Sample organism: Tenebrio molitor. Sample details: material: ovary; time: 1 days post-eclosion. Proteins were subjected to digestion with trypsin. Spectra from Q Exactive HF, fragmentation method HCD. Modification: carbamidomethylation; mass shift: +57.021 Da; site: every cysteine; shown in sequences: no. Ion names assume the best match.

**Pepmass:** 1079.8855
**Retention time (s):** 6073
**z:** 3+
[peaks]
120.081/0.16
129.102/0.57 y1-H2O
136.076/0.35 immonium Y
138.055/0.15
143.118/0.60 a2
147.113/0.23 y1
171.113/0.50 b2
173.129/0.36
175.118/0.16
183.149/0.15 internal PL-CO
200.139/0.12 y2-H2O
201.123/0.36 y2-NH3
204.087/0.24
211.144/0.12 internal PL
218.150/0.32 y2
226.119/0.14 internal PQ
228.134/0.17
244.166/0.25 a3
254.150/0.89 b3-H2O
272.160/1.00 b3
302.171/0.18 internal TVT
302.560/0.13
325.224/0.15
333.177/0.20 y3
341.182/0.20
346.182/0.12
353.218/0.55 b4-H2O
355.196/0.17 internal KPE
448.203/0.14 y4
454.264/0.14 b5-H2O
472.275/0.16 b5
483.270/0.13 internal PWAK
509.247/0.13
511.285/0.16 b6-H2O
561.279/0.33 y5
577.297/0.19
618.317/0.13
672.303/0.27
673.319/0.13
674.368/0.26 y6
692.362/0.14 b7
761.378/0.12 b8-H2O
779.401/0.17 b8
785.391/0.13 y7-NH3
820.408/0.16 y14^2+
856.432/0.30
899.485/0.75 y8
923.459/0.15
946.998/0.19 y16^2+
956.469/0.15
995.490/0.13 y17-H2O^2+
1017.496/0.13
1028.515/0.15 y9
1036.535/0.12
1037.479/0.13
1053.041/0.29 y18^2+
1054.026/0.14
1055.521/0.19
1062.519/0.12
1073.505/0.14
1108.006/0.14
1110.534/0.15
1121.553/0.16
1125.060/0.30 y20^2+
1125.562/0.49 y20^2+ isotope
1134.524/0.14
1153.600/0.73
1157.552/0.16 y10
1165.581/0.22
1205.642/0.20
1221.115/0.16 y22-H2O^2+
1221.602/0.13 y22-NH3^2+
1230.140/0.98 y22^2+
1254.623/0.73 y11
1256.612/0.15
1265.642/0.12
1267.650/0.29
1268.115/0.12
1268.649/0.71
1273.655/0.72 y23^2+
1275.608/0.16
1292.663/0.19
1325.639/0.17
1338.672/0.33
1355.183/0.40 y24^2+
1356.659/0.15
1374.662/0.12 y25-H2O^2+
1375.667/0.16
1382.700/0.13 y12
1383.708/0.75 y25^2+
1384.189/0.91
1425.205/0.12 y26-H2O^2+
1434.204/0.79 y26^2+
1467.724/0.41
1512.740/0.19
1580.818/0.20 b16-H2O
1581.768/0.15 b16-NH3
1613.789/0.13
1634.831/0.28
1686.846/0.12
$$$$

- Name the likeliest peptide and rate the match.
  GITVTGYSPLGSPDRPWAKPEEPQLLDDAK
Estimated probability: 0.99
Likely interfering peptide: LYTQAIEANPTVAIYYGNR, 2+, precursor 1079.06. Ions: y1 = 175.118, y3 = 346.182, y4 = 509.247, b5 = 577.297, y7 = 856.432, y10 = 1153.600, y11 = 1267.650, y13 = 1467.724